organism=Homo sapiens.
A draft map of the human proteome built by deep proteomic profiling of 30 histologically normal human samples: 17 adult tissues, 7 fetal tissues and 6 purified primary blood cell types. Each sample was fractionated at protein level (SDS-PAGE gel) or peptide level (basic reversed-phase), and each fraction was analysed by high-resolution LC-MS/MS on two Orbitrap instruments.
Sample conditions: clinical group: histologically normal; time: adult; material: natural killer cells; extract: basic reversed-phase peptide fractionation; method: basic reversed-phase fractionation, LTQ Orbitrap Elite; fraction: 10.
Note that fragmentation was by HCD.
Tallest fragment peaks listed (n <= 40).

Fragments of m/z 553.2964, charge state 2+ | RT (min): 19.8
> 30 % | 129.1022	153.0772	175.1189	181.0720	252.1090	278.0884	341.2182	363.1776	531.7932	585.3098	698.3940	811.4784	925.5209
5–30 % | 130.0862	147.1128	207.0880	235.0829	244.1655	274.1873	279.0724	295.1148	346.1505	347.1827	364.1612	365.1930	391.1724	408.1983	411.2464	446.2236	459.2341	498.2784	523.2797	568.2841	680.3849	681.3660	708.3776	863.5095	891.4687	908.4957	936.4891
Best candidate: [Carbamyl]-HNLLSSHVR (99%)
Mods: carbamylation on the N-terminus
Chemical formula: C46H76N18O14
Calculated monoisotopic mass: 1104.5788 Da
Explained intensity: 67%
Bonds covered: 8 of 8
Protein: Multifunctional methyltransferase subunit TRM112-like protein (TRMT112, Q9UI30)
Neutral mass: 1104.578 Da
Peak labels: y1 +R 175.1189, y2 +V 274.1873, y3 +H 411.2464, y4 +S 498.2784, y5 +S 585.3098, y6 +L 698.3940, y7 +L 811.4784, y8 +N 925.5209, b1 +[Carbamyl]-H 181.0720, b2 +N 295.1148, b3 +L 408.1983, y5-17 568.2841, y6-18 680.3849, y6-17 681.3660, y8-17 908.4957, b2-17 278.0884, b3-17 391.1724, a1 153.0772, int NLL 341.2182